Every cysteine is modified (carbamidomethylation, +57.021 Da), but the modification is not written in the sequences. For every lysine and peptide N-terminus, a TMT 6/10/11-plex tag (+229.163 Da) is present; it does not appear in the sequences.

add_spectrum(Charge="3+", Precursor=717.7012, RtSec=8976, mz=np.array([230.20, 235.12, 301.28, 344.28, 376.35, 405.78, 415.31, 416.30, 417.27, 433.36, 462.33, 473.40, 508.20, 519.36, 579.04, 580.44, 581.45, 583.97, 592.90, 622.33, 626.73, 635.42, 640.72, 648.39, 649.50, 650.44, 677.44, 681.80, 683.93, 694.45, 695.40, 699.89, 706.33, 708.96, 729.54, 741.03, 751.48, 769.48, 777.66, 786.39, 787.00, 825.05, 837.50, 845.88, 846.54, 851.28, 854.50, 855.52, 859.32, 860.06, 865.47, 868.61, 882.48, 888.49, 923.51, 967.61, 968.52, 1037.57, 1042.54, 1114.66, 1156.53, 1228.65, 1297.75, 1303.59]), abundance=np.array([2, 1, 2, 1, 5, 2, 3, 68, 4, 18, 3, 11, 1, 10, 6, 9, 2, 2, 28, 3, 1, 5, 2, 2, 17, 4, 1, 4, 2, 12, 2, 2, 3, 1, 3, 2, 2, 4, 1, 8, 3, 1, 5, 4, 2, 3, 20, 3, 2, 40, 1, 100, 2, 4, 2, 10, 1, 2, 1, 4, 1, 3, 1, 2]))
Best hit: ADPHCLNFLCNFGK - 99%
Calculated mass: 2150.0807 Da
Bond coverage: 11 of 13
Neutral mass: 2150.082 Da
Residues whose order the peaks leave open: P3-H4, C5-L6
Fragment annotation: 376.35 y1+ | 433.36 y2+ | 580.44 y3+ | 694.45 y4+ | 854.50 y5+ | 967.61 y6+ | 1114.66 y7+ | 1228.65 y8+ | 868.61 y12++ | 301.28 b1+ | 416.30 b2+ | 650.44 b4+ | 462.33 b6++ | 1037.57 b7+ | 519.36 b7++ | 592.90 b8++ | 1297.75 b9+ | 649.50 b9++ | 729.54 b10++ | 786.39 b11++ | 860.06 b12++ | 888.49 b13++ | 415.31 y2-H2O+ | 837.50 y5-NH3+ | 417.27 b2+ isotope | 581.45 y3+ isotope | 695.40 y4+ isotope | 855.52 y5+ isotope | 968.52 y6+ isotope

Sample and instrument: Sample: Homo sapiens. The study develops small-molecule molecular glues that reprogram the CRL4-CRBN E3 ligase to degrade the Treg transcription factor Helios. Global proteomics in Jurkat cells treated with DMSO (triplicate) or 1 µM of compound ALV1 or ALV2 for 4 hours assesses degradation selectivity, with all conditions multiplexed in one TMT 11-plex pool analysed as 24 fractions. Experimental condition: run type: fraction series; strain: Jurkat; material: cells; health: T-cell acute lymphoblastic leukemia cell line; time: 4 hours; tmt channels: vehicle (DMSO) x3, ALV1 1 µM, ALV2 1 µM; fraction: 24. Cleaved with trypsin. Fragmentation: CID; instrument: Orbitrap Fusion Lumos. Expect fragment mass errors of up to 0.5 m/z.